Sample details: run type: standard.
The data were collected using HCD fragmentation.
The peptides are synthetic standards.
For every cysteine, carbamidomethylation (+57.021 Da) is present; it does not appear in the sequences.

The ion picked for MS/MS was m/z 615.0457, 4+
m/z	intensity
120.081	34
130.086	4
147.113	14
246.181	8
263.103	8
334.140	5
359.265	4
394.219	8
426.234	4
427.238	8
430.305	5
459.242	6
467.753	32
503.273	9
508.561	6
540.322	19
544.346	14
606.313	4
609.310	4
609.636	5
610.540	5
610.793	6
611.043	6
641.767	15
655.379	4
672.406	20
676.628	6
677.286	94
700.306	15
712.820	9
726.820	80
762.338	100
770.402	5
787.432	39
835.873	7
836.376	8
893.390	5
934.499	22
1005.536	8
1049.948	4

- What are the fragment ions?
  imm F = 120.081; y1-NH3 = 130.086; y1 = 147.113; y2 = 246.181; internal-FD = 263.103; internal-AFD = 334.140; y3 = 359.265; y7 2+ = 394.219; y4 = 430.305; y8-NH3 2+ = 459.242; y8 2+ = 467.753; y9 2+ = 503.273; b13 3+ = 508.561; y5 = 544.346; p-H2O 4+ = 610.540; p-NH3 4+ = 610.793; p-NH3 4+ M+1 = 611.043; b10 2+ = 641.767; y6-NH3 = 655.379; y6 = 672.406; b17 3+ = 676.628; b11 2+ = 677.286; b18 3+ = 700.306; b12 2+ = 726.820; b13 2+ = 762.338; y7-NH3 = 770.402; y7 = 787.432; b14 2+ = 835.873; b14 2+ M+1 = 836.376; b15 2+ = 893.390; y8 = 934.499; y9 = 1005.536; b18 2+ = 1049.948

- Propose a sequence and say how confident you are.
  YQDHLHQCAEAVAFDQNALVK (near certain)